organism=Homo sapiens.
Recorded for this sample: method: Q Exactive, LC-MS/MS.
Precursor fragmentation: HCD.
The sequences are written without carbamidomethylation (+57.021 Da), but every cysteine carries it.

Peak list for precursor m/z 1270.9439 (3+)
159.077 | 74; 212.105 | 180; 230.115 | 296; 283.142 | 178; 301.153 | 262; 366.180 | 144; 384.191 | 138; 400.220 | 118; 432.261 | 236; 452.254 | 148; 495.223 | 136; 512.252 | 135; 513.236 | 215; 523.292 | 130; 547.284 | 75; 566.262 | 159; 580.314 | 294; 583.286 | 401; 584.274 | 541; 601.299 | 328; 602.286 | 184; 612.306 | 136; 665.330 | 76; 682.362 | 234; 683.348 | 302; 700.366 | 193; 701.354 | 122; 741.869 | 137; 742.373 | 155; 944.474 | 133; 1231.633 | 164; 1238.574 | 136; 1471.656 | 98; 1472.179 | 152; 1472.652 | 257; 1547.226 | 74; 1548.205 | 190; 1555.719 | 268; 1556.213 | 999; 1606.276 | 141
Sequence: SAAATQAVPAPNQQPEVFCNQIFINN[+0.9840]EWHDAVSR (0.35); alternatively SAAATQAVPAPNQQPEVFCNQIFIN[+0.9840]NEWHDAVSR (0.30); alternatively SAAATQAVPAPNQQPEVFCN[+0.9840]QIFINNEWHDAVSR (0.10); alternatively SAAATQAVPAPNQQPEVFCNQ[+0.9840]IFINNEWHDAVSR (0.10)
Positional isomers that this scan does not fully resolve.
Source protein: Aldehyde dehydrogenase, mitochondrial (ALDH2, P05091); Taxon: Homo sapiens; Neutral mass: 3809.810 Da
Assigned peaks (top candidate): b2 (159.077), b3-H2O (212.105), b3 (230.115), b4-H2O (283.142), b4 (301.153), b5-H2O (384.191), internal-TQAV (400.220), y4 (432.261), b6-H2O (512.252), b6-NH3 (513.236), y5 (547.284), b7-H2O (583.286), b7-NH3 (584.274), b7 (601.299), b8-H2O (682.362), b8-NH3 (683.348), b8 (700.366), y20^2 (1238.574), y12-NH3 (1471.656), y24^2 (1472.179), y26-H2O^2 (1547.226), y26^2 (1556.213)